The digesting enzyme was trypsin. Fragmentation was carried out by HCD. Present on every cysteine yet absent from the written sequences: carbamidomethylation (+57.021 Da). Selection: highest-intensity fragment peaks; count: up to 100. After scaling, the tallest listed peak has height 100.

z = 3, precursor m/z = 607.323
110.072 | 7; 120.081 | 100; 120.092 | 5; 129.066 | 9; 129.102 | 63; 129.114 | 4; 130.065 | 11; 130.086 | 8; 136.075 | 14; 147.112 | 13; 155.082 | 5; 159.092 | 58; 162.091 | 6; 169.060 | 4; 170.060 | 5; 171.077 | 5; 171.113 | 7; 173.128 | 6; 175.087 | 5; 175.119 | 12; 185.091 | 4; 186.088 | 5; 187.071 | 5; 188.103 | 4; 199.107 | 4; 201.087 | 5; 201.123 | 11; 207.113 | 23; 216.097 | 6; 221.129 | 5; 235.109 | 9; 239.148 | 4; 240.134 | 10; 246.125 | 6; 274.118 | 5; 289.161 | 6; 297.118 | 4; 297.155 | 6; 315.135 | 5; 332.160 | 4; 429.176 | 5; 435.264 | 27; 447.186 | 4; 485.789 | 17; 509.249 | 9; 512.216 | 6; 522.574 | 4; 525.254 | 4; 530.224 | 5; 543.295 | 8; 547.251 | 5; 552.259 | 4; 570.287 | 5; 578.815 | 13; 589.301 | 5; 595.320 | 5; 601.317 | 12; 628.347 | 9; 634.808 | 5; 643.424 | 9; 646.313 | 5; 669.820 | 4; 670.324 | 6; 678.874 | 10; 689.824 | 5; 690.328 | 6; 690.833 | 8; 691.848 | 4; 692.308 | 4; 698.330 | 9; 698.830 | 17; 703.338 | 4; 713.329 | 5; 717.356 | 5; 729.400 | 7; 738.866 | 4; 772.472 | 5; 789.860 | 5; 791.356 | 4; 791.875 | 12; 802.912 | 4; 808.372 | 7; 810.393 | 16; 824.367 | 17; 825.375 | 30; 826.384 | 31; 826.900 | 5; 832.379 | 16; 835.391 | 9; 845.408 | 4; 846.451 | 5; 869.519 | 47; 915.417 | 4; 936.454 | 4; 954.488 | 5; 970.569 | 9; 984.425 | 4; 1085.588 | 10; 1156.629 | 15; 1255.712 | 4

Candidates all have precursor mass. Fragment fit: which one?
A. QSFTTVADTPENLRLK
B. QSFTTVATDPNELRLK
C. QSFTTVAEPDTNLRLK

Candidate A, QSFTTVADTPENLRLK. Matched ions (b and y): 17 for A, 14 for B and 12 for C.

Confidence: 99%
Assigned peaks: [(120.081, "immonium F"), (129.102, "y1-H2O"), (129.114, "immonium R"), (130.086, "y1-NH3"), (147.112, "y1"), (188.103, "a2"), (216.097, "b2"), (435.264, "y7++"), (447.186, "b4-NH3"), (485.789, "y8++"), (543.295, "y9++"), (547.251, "b5-H2O"), (578.815, "y10++"), (601.317, "p-H2O+++"), (628.347, "y11++"), (643.424, "y5"), (646.313, "b6-H2O"), (678.874, "y12++"), (717.356, "b7-H2O"), (729.400, "y13++"), (772.472, "y6"), (832.379, "b8-H2O"), (846.451, "y15++"), (869.519, "y7"), (970.569, "y8"), (1085.588, "y9"), (1156.629, "y10"), (1255.712, "y11")]